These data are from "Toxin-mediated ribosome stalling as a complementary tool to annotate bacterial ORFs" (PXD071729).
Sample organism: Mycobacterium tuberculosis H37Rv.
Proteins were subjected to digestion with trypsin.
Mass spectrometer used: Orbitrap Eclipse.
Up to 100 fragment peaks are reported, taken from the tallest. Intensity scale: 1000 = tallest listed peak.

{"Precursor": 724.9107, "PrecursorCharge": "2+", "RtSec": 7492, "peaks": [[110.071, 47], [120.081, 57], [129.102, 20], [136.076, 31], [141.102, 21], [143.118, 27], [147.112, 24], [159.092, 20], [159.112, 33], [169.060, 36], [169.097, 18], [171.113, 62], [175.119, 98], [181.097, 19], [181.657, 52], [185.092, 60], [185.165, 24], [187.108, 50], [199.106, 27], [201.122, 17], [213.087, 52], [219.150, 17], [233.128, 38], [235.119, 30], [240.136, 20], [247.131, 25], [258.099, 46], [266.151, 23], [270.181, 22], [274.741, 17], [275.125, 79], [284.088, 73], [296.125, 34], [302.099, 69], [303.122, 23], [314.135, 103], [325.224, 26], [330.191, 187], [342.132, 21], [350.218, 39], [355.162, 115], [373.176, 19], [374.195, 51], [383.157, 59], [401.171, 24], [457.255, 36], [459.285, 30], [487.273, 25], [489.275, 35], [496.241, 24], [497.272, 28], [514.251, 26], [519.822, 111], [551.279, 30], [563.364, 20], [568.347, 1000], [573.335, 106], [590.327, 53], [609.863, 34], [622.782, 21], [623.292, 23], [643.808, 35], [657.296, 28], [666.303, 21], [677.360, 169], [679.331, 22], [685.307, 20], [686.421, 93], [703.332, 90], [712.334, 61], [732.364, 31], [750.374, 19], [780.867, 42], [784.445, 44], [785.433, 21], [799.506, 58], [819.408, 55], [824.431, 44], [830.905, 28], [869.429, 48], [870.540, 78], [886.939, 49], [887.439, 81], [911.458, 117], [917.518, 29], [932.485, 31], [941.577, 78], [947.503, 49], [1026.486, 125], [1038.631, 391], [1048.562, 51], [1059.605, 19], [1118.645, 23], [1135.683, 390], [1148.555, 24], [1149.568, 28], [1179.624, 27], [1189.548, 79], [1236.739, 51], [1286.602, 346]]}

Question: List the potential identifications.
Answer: DPTPPAALLGLVER 0.99

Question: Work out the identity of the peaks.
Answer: internal-PA-CO 141.102, internal-LG-CO 143.118, internal-PA 169.097, internal-LG 171.113, y1 175.119, internal-PT-H2O 181.097, a2 185.092, internal-PT 199.106, b2 213.087, internal-PAA 240.136, internal-PPA 266.151, internal-GLV 270.181, b3-H2O 296.125, b3 314.135, y10++ 519.822, y11++ 568.347, y5 573.335, y12-H2O++ 609.863, y6 686.421, y7 799.506, y8 870.540, y9 941.577, y10 1038.631, y11-NH3 1118.645, y11 1135.683, y12 1236.739
Likely co-fragmented peptide: EGDVLVHHPYDSFSTSVQR (3+, m/z 725.02): b3 302.099, y4 489.275, b5 514.251, y5 590.327, y6 677.360, b7 750.374, y7 824.431, b8 887.439, y8 911.458, y9 1026.486, y10 1189.548, y11 1286.602